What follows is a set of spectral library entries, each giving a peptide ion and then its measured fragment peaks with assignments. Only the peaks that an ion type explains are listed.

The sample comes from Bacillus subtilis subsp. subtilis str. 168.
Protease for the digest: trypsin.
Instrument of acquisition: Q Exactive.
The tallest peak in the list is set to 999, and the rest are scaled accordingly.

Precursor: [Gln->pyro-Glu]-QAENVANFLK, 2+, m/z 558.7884
```text
(102.055,413) = imm. E
(120.081,722) = imm. F
(129.102,497) = y1-H2O
(130.086,279) = y1-NH3
(147.113,736) = y1
(155.082,544) = a2
(183.077,327) = b2
(186.088,218) = AN internal
(226.083,330) = EN-H2O internal
(244.093,309) = EN internal
(260.198,300) = y2
(312.117,224) = b3
(333.156,362) = ANF internal
(407.265,128) = y3
(426.163,216) = b4
(592.347,999) = y5
```
Certainty: 0.99

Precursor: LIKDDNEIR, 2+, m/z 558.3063
```text
(175.119,241) = y1
(199.180,852) = a2
(288.203,245) = y2
(531.284,114) = y4
(646.310,176) = y5
(761.342,525) = y6
(889.437,999) = y7
```
Certainty: 0.99

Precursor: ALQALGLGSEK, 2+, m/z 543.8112
```text
(101.071,387) = imm. Q
(129.103,186) = y1-H2O
(157.134,999) = a2
(171.113,37) = LG internal
(172.108,60) = QA-CO internal
(185.129,367) = b2
(200.104,90) = QA internal
(228.136,128) = GLG internal
(242.150,119) = LQ internal
(258.145,58) = y2-H2O
(276.155,79) = y2
(285.196,37) = a3
(296.161,86) = b3-NH3
(313.187,398) = b3
(384.223,122) = b4
(420.208,250) = y4
(533.293,101) = y5
(590.315,605) = y6
(685.383,22) = y7-H2O
(703.400,338) = y7
(774.437,374) = y8
(884.479,193) = y9-H2O
(885.468,202) = y9-NH3
(902.486,135) = y9
```
Certainty: 0.99

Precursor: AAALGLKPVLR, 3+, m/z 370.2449
```text
(112.087,61) = imm. R-NH3
(115.087,609) = a2
(143.082,500) = b2
(157.109,206) = y1-H2O
(158.092,55) = y1-NH3
(175.119,303) = y1
(214.120,127) = b3
(242.150,170) = ALG internal
(288.203,68) = y2
(306.714,48) = y5(2+)
(313.188,44) = AALG internal
(391.767,61) = y7(2+)
(483.829,82) = y9(2+)
(484.325,999) = y4
(612.420,283) = y5
(782.526,415) = y7
(895.611,210) = y8
(1037.688,50) = y10
```
Certainty: 0.99